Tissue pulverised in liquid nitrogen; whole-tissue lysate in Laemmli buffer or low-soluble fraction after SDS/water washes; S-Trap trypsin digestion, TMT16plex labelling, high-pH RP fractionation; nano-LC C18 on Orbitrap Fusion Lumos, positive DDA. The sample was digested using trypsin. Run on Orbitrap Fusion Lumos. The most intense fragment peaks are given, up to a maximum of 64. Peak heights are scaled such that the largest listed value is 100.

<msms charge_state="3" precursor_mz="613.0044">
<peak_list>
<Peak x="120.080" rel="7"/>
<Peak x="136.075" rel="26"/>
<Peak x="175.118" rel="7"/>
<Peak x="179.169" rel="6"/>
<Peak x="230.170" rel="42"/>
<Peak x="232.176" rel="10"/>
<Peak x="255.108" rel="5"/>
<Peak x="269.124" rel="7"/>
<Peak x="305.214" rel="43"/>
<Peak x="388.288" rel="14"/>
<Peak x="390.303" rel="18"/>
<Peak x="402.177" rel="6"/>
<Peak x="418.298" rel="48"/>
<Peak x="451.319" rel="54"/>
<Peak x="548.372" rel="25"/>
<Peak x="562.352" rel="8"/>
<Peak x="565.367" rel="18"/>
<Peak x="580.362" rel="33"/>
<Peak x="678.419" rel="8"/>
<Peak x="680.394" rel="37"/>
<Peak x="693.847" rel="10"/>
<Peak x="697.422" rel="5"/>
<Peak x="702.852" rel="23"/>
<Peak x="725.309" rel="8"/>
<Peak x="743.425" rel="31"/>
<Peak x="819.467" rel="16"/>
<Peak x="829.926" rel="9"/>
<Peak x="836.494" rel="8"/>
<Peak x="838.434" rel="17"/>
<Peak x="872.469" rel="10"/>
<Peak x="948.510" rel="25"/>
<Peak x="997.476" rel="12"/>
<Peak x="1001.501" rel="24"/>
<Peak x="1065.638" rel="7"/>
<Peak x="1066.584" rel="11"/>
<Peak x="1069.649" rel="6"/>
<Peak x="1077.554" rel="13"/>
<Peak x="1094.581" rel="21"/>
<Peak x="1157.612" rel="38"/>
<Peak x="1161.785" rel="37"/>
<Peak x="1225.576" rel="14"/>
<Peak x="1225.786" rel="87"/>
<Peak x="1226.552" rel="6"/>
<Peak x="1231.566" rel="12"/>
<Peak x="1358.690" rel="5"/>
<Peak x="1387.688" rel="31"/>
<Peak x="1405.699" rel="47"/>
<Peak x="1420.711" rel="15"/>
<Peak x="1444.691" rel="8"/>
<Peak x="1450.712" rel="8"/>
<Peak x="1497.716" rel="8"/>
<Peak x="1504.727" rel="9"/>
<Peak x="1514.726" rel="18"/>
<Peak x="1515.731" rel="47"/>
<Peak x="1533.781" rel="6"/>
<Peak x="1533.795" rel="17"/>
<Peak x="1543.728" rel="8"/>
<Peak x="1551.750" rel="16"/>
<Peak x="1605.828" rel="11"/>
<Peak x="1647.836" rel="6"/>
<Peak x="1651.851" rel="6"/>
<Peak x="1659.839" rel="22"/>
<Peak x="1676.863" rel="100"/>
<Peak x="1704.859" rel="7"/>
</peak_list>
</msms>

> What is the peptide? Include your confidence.
[TMTpro]-IFDREEYEK[TMTpro]
Conf.: confident, 99%
Other possibilities: n/a

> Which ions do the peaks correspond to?
451.319 = y1, 418.298 = b1, 305.214 = whole tag, 1157.612 = y6, 680.394 = b3, 580.362 = y2, 743.425 = y3, 136.075 = immonium Y, 948.510 = b5-NH3, 1094.581 = b6, 565.367 = b2, 390.303 = a1, 819.467 = b4-NH3, 1077.554 = b6-NH3, 1066.584 = a6, 872.469 = y4, 693.847 = b8++, 836.494 = b4, 562.352 = y2-H2O, 120.080 = immonium F

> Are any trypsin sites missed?
1, on the C-terminal side of R4.

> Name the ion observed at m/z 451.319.
m/z 451.319 is assigned as y1, that is, the last residue (K), charge 1+.

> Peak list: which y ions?
y1, y2, y3, y4 and y6.

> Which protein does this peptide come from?
Na/Ca exchanger (Q9ET72), residues 7 to 15.